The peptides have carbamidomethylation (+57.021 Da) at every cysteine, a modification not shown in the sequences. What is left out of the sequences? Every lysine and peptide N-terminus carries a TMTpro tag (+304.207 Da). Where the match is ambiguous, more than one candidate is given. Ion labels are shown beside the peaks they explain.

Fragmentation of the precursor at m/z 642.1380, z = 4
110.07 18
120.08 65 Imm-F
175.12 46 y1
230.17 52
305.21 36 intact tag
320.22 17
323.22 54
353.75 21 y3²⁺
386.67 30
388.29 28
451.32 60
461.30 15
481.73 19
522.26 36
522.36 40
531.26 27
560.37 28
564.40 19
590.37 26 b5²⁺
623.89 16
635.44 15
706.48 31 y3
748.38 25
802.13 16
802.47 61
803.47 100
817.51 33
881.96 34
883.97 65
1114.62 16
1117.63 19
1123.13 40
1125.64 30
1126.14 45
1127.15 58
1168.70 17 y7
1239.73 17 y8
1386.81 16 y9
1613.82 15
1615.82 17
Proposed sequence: TLNNKFASFIDKVR
Confidence: 90%
Not ruled out: -
Modified residues: only the fixed ones; Molecular formula: C99[13C]21H196N24[15N]6O30; Monoisotopic mass: 2564.5260 Da; Mass error: -1.2 ppm; Intensity explained: 21%; Neutral mass: 2564.523 Da; Order not fixed by the main ion series: T1-K5, S8-D11, K12-V13

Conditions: The sample derives from Homo sapiens. Peptides were produced with trypsin as the protease. Instrument and fragmentation method: Orbitrap Exploris 480, HCD.